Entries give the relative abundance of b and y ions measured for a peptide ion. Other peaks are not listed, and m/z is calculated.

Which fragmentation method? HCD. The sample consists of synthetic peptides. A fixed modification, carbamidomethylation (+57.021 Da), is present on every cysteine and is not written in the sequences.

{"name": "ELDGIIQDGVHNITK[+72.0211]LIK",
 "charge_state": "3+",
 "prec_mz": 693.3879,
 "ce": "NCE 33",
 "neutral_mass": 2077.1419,
 "mzs": [147.113, 243.134, 260.197, 373.281, 415.182, 519.819, 573.397, 597.864, 655.377, 674.445, 719.407, 775.949, 787.529, 832.491, 861.001, 901.572, 918.515, 1038.631, 1194.720, 1309.747, 1437.806, 1550.890],
 "intensities": [0.32, 0.16, 0.23, 0.09, 0.12, 0.20, 0.05, 0.27, 0.19, 0.14, 0.31, 1.00, 0.08, 0.10, 0.15, 0.37, 0.43, 0.45, 0.20, 0.27, 0.09, 0.04],
 "assignment": ["y1", "b2", "y2", "y3", "b4", "y8++", "y4", "y10++", "y11++", "y5", "y12++", "y13++", "y6", "y14++", "y15++", "y7", "y16++", "y8", "y10", "y11", "y12", "y13"]}

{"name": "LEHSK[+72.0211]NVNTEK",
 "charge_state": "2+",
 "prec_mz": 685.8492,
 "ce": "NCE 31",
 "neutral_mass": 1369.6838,
 "mzs": [147.113, 243.134, 276.155, 377.203, 380.193, 391.196, 440.730, 467.225, 491.246, 496.256, 497.751, 548.275, 564.786, 590.314, 629.307, 667.341, 704.357, 781.384, 880.452, 904.473, 991.505, 994.495, 1095.543, 1128.564, 1224.585, 1257.607],
 "intensities": [0.27, 0.06, 0.10, 0.11, 0.25, 0.01, 0.01, 0.07, 0.10, 0.01, 0.03, 0.05, 1.00, 0.05, 0.09, 0.09, 0.10, 0.06, 0.11, 0.14, 0.47, 0.07, 0.03, 0.09, 0.04, 0.01],
 "assignment": ["y1", "b2", "y2", "y3", "b3", "b6++", "b7++", "b4", "y4", "y8++", "b8++", "b9++", "y9++", "y5", "y10++", "b5", "y6", "b6", "b7", "y7", "y8", "b8", "b9", "y9", "b10", "y10"]}

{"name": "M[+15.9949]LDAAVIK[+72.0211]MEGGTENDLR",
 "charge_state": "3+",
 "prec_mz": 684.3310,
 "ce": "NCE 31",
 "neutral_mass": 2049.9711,
 "mzs": [175.119, 261.127, 288.203, 376.154, 403.230, 447.191, 465.752, 517.273, 518.228, 617.296, 661.306, 703.339, 730.380, 747.363, 861.406, 990.449, 1121.489],
 "intensities": [1.00, 0.12, 0.46, 0.34, 0.05, 0.47, 0.07, 0.21, 0.18, 0.48, 0.74, 0.02, 0.18, 0.14, 0.37, 0.31, 0.13],
 "assignment": ["y1", "b2", "y2", "b3", "y3", "b4", "b8++", "y4", "b5", "b6", "y11++", "b13++", "b7", "y6", "y8", "y9", "y10"]}